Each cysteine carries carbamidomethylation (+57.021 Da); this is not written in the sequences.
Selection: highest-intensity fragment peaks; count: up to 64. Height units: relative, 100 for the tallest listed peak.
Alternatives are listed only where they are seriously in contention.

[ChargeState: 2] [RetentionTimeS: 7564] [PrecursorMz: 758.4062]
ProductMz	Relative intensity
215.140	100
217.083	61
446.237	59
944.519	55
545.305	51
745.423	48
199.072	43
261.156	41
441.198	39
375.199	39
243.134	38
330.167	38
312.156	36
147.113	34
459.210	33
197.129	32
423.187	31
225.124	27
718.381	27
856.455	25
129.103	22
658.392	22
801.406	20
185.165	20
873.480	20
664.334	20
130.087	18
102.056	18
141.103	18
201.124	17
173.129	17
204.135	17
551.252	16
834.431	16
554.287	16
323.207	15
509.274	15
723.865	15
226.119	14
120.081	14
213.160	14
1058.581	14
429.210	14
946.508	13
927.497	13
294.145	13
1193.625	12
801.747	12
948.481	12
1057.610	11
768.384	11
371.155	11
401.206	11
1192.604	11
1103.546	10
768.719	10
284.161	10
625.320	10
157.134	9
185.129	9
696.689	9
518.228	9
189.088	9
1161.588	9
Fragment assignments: 204.135 y2 +KG | 261.156 y3 +G | 375.199 y4 +N | 446.237 y5 +A | 545.305 y6 +V | 658.392 y7 +I | 745.423 y8 +S | 873.480 y9 +Q | 944.519 y10 +A | 1057.610 y11 +I | 243.134 b2 +EL | 330.167 b3 +S | 459.210 b4 +E | 429.210 y5-NH3 | 856.455 y9-NH3 | 927.497 y10-NH3 | 225.124 b2-H2O | 312.156 b3-H2O | 441.198 b4-H2O | 554.287 b5-H2O | 625.320 b6-H2O | 102.056 a1 | 215.140 a2 | 157.134 internal IA-CO | 173.129 internal LS-CO | 185.129 internal IA | 185.165 internal IV-CO | 189.088 internal SE-CO | 199.072 internal SE-H2O | 201.124 internal LS | 213.160 internal IV | 217.083 internal SE | 401.206 internal SEIA
Hits: {"ELSEIAQSIVANGKG": 0.99}
Mods: none; Calculated mass: 1514.7940 Da; Mass error: +2.5 ppm; Neutral mass: 1514.798 Da; Stretches of unproven order: E1-L2, K14-G15

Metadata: The sample comes from Homo sapiens. Fragmented by HCD.